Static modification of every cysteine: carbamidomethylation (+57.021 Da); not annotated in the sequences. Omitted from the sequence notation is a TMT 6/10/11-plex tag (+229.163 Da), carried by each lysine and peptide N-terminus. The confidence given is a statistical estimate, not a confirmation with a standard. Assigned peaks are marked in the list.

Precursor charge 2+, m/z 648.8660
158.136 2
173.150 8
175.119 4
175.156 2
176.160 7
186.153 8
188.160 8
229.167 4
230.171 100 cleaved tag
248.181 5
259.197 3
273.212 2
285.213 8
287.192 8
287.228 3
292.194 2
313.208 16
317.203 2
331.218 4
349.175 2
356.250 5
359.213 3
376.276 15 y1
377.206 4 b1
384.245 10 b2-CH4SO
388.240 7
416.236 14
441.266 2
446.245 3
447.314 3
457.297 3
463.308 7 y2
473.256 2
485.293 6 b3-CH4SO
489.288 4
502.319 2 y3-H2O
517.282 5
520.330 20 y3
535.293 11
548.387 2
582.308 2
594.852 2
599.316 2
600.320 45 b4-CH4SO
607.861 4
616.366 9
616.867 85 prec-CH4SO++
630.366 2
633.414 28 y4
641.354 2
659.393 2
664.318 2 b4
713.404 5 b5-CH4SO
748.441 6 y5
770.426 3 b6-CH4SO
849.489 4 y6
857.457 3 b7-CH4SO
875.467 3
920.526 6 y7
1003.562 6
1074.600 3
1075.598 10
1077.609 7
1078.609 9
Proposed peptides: {"M[Oxidation]ATDIGSK": 0.99}
Modifications: oxidation on M1
Formula: C49[13C]8H99N11[15N]2O18S
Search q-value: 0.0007
Observed mass: 1295.717 Da
Stretches of unproven order: none

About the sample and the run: Species of origin: Emiliania huxleyi. Proteins were cut into peptides with trypsin. Acquisition: HCD on Q Exactive HF.